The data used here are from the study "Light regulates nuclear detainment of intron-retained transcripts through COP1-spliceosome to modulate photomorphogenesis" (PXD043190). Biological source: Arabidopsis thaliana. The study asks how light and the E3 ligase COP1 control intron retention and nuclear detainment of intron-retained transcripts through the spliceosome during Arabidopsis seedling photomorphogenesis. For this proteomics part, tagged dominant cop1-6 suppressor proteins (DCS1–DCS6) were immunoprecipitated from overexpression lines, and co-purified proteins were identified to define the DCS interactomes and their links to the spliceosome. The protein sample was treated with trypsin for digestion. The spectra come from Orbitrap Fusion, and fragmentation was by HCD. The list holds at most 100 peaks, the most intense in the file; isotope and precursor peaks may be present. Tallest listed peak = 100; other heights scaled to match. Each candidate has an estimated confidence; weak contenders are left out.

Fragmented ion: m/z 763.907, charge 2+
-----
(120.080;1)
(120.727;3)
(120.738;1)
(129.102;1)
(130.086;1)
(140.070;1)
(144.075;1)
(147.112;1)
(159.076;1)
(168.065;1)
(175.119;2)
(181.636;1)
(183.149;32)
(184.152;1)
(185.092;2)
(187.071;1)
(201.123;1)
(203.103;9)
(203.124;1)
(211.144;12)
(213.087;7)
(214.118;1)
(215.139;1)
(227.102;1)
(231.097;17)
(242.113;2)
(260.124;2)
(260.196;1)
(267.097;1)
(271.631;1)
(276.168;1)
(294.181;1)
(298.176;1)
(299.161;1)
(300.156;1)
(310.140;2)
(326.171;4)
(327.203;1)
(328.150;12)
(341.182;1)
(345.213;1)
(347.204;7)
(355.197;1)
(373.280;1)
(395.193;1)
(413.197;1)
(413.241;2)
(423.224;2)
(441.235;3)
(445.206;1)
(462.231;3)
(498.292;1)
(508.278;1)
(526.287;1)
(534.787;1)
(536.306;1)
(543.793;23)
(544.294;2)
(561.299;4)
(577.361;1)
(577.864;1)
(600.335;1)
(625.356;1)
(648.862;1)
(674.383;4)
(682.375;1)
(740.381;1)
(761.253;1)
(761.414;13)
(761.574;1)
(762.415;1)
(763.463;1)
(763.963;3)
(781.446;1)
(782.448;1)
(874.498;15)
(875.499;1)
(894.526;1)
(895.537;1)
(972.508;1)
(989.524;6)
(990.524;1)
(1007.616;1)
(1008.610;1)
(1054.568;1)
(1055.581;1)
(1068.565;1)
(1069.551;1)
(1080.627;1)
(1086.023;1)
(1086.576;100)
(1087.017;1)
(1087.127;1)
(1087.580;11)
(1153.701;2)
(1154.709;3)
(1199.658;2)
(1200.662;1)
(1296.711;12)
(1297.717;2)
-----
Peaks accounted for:
y1+ 175.119
y2+ 276.168
y3+ 347.204
y4+ 462.231
y5+ 561.299
y6+ 674.383
y7+ 761.414
y8+ 874.498
y9+ 989.524
y10+ 1086.576
y10++ 543.793
y11+ 1199.658
y11++ 600.335
y12+ 1296.711
y12++ 648.862
b2+ 231.097
b3+ 328.150
b4+ 441.235
y4-NH3+ 445.206
y9-NH3+ 972.508
y10-H2O+ 1068.565
y10-NH3+ 1069.551
y10-H2O++ 534.787
b2-H2O+ 213.087
b3-H2O+ 310.140
b4-H2O+ 423.224
a2+ 203.103
a3+ 300.156
a4+ 413.241
DA-CO internal 159.076
PI-CO internal 183.149
DA internal 187.071
IS internal 201.123
PI internal 211.144
EP internal 227.102
IPD internal 326.171
PDISL internal 526.287
PIPDI internal 536.306
PDISLV internal 625.356
PI-CO internal isotope 184.152
y10++ isotope 544.294
y7+ isotope 762.415
y8+ isotope 875.499
y9+ isotope 990.524
y10+ isotope 1087.580
y11+ isotope 1200.662
y12+ isotope 1297.717
Proposed peptide: TEPIPDISLVDATR - firm, 99%
Modifications: none; Elemental formula: C66H111N17O24; Calculated mass: 1525.7988 Da; Explained intensity: 87%; Source protein: (thale cress) hypothetical protein (AXX17_At1g17890, A0A178W6J0); Residues: 72-85; Taxon: Arabidopsis thaliana; Measured neutral mass: 1525.799 Da; Cleavage: one end was not made by the enzyme; Order not fixed by the main ion series: T1-E2